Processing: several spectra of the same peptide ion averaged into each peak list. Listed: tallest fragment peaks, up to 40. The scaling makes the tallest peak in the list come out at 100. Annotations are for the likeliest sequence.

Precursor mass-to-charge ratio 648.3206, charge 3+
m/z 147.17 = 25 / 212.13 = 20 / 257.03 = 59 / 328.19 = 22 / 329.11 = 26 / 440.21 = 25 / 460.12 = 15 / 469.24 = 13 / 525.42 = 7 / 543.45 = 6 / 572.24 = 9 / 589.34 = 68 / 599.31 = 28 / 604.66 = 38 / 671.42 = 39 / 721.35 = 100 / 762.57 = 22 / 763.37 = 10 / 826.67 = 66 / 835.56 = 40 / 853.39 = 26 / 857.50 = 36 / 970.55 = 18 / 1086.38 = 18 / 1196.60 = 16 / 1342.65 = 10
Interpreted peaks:
147.17  y1 +K
589.34  y6
857.50  y8 +MH
970.55  y9 +I
543.45  y10^2+ +D
671.42  y12^2+ +QQ
835.56  y15^2+ +QTV
328.19  y3-H2O
329.11  y3-NH3
572.24  y6-NH3
1196.60  y11-NH3
762.57  y14-H2O^2+
826.67  y15-H2O^2+
721.35  b12^2+ or y13^2+
Peptide candidates:
#1 LC(cam)QTVQQDIMHSGVQAK (near certain)
Molecular formula: C80H135N25O27S2; Matched intensity: 65%; Bond coverage: 7 of 16

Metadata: Origin (species): Zea mays. The peptide ions were fragmented by HCD. Fragment m/z values are accurate only to about 0.5.